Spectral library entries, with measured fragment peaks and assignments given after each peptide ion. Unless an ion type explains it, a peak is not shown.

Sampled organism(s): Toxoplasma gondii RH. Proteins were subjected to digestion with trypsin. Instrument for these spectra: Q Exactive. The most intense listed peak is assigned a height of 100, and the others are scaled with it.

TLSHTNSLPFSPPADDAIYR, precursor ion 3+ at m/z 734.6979
136.076:3 [immonium Y]
157.097:6 [int. SP-CO]
175.119:3 [y1]
185.092:5 [int. SP]
217.133:11 [int. PF-CO]
245.128:9 [int. PF]
314.150:10 [int. PFS-H2O]
332.160:12 [int. PFS]
460.727:14 [y8++]
467.242:3 [b9-H2O++]
476.246:4 [b9++]
509.254:100 [y9++]
522.305:6 [y4]
540.278:3 [b5]
543.765:3 [y10-H2O++]
552.771:4 [y10++]
637.330:7 [y5]
674.835:3 [y12++]
723.341:7 [b7-H2O]
741.352:9 [b7]
752.359:5 [y6]
823.392:6 [y7]
826.442:4 [a8]
836.424:21 [b8-H2O]
854.436:24 [b8]
920.446:40 [y8]
1017.499:33 [y9]
1098.560:4 [b10]
1104.532:11 [y10]
1167.575:7 [b11-H2O]
1185.585:6 [b11]
1251.597:4 [y11]
Match confidence: almost certain

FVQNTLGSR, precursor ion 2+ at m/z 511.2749
101.071:15 [immonium Q]
120.081:71 [immonium F]
158.092:1 [y1-NH3]
175.119:7 [y1]
219.149:97 [a2]
228.134:6 [int. VQ]
243.109:4 [int. QN]
247.144:22 [b2]
262.151:5 [y2]
302.147:1 [y3-NH3]
319.172:28 [y3]
375.201:5 [b3]
379.200:30 [y7-H2O++]
379.697:6 [y7-NH3++]
388.206:2 [y7++]
415.227:2 [y4-NH3]
429.227:3 [y8-NH3++]
432.257:16 [y4]
437.740:1 [y8++]
533.304:14 [y5]
629.331:3 [y6-H2O]
630.316:7 [y6-NH3]
647.346:51 [y6]
757.393:11 [y7-H2O]
758.379:29 [y7-NH3]
775.405:100 [y7]
874.472:6 [y8]
Match confidence: almost certain

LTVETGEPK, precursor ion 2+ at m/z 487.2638
102.055:7 [immonium E]
129.102:26 [y1-H2O]
147.113:14 [y1]
173.128:37 [int. TV-CO]
187.144:73 [a2]
197.128:25 [b2-H2O]
201.123:28 [int. TV]
215.139:50 [b2]
226.154:12 [y2-H2O]
229.118:14 [int. VE]
244.165:91 [y2]
296.197:18 [b3-H2O]
355.198:6 [y3-H2O]
371.191:6 [y7-H2O++]
430.229:13 [y4]
531.277:48 [y5]
642.311:14 [y6-H2O]
660.317:62 [y6]
759.387:100 [y7]
860.435:44 [y8]
Match confidence: almost certain

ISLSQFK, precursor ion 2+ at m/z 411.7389
120.081:12 [immonium F]
147.113:14 [y1]
173.128:53 [a2]
201.123:52 [b2]
216.098:14 [int. SQ]
294.181:29 [y2]
509.269:43 [y4]
622.355:30 [y5]
709.389:100 [y6]
Match confidence: almost certain